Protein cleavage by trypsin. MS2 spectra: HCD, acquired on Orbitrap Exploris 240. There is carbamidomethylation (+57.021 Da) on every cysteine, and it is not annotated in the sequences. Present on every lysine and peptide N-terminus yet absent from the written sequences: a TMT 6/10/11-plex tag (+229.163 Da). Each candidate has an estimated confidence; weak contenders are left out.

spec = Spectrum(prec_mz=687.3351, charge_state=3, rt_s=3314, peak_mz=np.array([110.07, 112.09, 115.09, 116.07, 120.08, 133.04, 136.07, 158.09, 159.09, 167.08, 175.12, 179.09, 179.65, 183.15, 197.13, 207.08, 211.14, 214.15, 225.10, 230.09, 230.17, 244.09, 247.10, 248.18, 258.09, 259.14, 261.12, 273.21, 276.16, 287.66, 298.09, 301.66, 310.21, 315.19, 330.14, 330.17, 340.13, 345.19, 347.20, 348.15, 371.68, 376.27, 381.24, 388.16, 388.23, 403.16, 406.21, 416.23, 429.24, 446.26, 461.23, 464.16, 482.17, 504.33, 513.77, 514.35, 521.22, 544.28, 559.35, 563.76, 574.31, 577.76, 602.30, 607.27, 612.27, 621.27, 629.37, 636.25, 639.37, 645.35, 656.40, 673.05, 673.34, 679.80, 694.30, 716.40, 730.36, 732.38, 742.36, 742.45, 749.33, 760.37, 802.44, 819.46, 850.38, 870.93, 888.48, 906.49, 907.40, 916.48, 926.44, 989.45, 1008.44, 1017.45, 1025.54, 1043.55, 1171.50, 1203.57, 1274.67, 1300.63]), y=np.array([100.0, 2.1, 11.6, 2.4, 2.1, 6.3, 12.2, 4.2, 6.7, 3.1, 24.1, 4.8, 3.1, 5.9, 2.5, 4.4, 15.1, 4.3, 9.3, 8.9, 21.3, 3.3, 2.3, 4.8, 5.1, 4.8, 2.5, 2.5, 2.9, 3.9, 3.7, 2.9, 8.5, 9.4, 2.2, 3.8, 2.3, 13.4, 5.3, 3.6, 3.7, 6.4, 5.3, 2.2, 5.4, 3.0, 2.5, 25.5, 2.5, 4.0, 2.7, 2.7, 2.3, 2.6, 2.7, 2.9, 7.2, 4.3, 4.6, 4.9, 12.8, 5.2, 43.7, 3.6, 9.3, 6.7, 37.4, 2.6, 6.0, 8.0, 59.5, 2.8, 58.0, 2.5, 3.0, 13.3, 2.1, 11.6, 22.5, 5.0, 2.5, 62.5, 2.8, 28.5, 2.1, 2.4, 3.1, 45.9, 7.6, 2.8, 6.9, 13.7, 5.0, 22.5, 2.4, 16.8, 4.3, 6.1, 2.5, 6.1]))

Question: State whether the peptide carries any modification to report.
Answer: None.

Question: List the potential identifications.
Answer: {"DAWASPCHSYPLVATR": "confident"}

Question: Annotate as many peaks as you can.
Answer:
ion	m/z
imm H	110.07
b5	760.37
y6	656.40
b4	673.34
y8	906.49
b3	602.30
y7	819.46
b2	416.23
y1	175.12
b5-H2O	742.36
b7	1017.45
intact tag	230.17
y9	1043.55
internal-PL	211.14
a7	989.45
b1	345.19
a3	574.31
imm Y	136.07
a5	732.38
b9-H2O 2+	612.27
internal-HS	225.10
internal-PC-CO	230.09
internal-PLV	310.21
a4	645.35
imm W	159.09
b9 2+	621.27
imm C(cam)	133.04
y11	1300.63
y10	1203.57
y6-NH3	639.37
internal-PL-CO	183.15
a2	388.23
internal-PLVA	381.24
y3	347.20
b8 2+	577.76
internal-PC	258.09
y2-NH3	259.14
y5	559.35
internal-HS-H2O	207.08
y1-NH3	158.09
y4	446.26
y3-NH3	330.17
internal-CH	298.09
internal-SYP	348.15
y8-H2O	888.48
y2	276.16
y7-NH3	802.44
internal-SYPL	461.23
y4-NH3	429.24
internal-YP	261.12
y9-H2O	1025.54
internal-SPCH	482.17
internal-HSY	388.16
internal-SYP-H2O	330.14
imm R-NH3	112.09